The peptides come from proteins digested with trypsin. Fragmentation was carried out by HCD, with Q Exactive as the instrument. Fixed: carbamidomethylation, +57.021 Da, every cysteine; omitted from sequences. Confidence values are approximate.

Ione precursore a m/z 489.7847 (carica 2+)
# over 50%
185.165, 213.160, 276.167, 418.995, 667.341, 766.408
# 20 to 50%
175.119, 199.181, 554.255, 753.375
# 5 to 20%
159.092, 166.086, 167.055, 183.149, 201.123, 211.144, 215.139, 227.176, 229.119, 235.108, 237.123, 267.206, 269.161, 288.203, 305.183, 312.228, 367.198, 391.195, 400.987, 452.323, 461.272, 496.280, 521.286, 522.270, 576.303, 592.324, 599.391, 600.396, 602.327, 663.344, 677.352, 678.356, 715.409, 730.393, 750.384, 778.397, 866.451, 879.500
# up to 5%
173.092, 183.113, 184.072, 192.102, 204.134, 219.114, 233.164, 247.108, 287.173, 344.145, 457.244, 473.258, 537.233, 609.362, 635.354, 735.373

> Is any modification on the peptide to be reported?
Nope.

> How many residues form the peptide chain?
Residue count: 8.

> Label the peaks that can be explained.
175.119 → y1 +R
276.167 → y2 +T
391.195 → y3 +D
554.255 → y4 +Y
667.341 → y5 +I
766.408 → y6 +V
879.500 → y7 +L
213.160 → b2 +VL
312.228 → b3 +V
537.233 → y4-NH3
185.165 → a2

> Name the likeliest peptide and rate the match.
VLVIYDTR
Est. probability: 99%
Could also be: none
Likely also present: KPILFSTTDGVGTK/3 at m/z 488.61, with y3 305.183, b4 452.323, y5 461.272, y6 576.303, b5 599.391, y8 778.397